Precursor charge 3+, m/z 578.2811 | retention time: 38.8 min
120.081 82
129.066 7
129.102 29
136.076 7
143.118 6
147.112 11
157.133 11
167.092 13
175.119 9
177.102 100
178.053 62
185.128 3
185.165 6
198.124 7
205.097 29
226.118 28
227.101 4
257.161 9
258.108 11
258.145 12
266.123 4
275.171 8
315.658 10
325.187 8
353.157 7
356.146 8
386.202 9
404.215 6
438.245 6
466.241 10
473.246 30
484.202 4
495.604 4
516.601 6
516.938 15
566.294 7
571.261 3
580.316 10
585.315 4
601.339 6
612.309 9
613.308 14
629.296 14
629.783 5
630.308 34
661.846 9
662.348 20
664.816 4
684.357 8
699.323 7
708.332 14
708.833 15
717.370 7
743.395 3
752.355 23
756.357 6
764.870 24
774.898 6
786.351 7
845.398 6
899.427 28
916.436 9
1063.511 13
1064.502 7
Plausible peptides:
1. GFLSAH[Carbamidomethyl]FATNPEEQK - 0.70
Peak labels: 120.08: immonium F | 129.10: y1-18 | 147.11: y1 | 177.10: a2 | 205.10: b2 | 227.10: PE internal | 257.16: y2-18 | 258.11: EQ internal | 258.15: y2-17 | 266.12: AH[Carbamidomethyl] internal | 275.17: y2 | 315.66: y5^2 | 353.16: SAH[Carbamidomethyl] internal | 356.15: PEE internal | 386.20: y3-18 | 404.22: y3 | 466.24: LSAH[Carbamidomethyl] internal | 484.20: PEEQ internal | 629.30: y10^2 | 630.31: y5 | 664.82: y11^2 | 699.32: y12-18^2 | 708.33: y12^2 | 708.83: y12^2+i | 756.36: y13-17^2 | 764.87: y13^2 | 845.40: y7 | 916.44: y8 | 1063.51: y9

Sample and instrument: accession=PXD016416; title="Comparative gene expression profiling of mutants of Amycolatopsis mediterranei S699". Species: Amycolatopsis mediterranei S699. Recorded for this sample: material: cells. The peptides come from proteins digested with trypsin. The peptides were measured on Q Exactive.